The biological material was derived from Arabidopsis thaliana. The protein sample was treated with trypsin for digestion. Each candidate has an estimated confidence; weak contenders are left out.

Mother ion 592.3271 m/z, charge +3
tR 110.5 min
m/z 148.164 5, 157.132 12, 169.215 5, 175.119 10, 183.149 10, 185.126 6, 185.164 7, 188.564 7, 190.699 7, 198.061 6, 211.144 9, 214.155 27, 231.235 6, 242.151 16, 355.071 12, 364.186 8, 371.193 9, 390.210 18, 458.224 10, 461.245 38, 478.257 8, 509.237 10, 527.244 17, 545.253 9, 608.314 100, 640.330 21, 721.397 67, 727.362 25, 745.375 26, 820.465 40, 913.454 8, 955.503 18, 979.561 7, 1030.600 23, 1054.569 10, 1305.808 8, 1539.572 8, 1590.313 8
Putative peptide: [Carbamidomethyl]-ALESSLSPIVIFATNR
Conf.: moderate, 65%
Measured neutral mass: 1773.959 Da
Peak annotations: [(175.119, "y1"), (183.149, "int. PI-CO"), (211.144, "int. PI"), (214.155, "a2"), (242.151, "b2"), (371.193, "b3"), (390.210, "y3"), (458.224, "b4"), (461.245, "y4"), (527.244, "b5-H2O"), (545.253, "b5"), (608.314, "y5"), (640.330, "b6-H2O"), (721.397, "y6"), (727.362, "b7-H2O"), (745.375, "b7"), (820.465, "y7"), (955.503, "b9"), (1030.600, "y9"), (1054.569, "b10")]